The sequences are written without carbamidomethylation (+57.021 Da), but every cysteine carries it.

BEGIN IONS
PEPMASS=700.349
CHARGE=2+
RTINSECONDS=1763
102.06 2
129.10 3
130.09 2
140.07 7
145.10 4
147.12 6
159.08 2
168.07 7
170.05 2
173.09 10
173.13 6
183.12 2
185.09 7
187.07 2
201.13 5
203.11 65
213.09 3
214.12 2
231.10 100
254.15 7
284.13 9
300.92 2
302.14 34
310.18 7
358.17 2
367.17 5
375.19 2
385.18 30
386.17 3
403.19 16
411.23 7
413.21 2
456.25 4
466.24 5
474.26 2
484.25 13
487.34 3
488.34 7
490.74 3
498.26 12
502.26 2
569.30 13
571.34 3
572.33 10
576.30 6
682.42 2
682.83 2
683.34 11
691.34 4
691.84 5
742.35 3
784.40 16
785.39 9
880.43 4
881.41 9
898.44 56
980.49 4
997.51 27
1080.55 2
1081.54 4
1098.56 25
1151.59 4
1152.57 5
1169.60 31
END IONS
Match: TEATVNTNASTYK, 0.99
Chemical formula: C58H94N16O24 | Matched intensity: 86% | Cleavages seen: 11 of 12 | Order not fixed by the main ion series: T1-E2
Peaks accounted for: b2 = 231.10, a2 = 203.11, y8 = 898.44, b3 = 302.14, y11 = 1169.60, b4-18 = 385.18, y9 = 997.51, y10 = 1098.56, b4 = 403.19, y7 = 784.40, b5-18 = 484.25, y5 = 569.30, y4 = 498.26, y6 = 683.34, internal AT = 173.09, y8-17 = 881.41, b3-18 = 284.13, y2 = 310.18, y3 = 411.23, y1 = 147.12, internal TV-28 = 173.13, y11-18^2 = 576.30, y11-17 = 1152.57, parent-17^2 = 691.84, internal TV = 201.13, parent-18^2 = 691.34, y8-18 = 880.43, y11-18 = 1151.59, y9-17 = 980.49, internal AT-28 = 145.10, y10-17 = 1081.54, y1-18 = 129.10, y9-17^2 = 490.74, b2-18 = 213.09, a4 = 375.19, internal AS = 159.08, a5 = 474.26, internal TV-18 = 183.12, y1-17 = 130.09, b5 = 502.26, y10-18 = 1080.55, internal VN = 214.12, immonium E = 102.06

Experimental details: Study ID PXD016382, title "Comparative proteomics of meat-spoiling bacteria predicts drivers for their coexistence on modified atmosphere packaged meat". Recorded for this sample: material: bacterial cells; medium: meat simulation medium; time: exponential growth phase. The sample was digested using trypsin. Mass spectrometer Q Exactive HF-X, fragmentation HCD.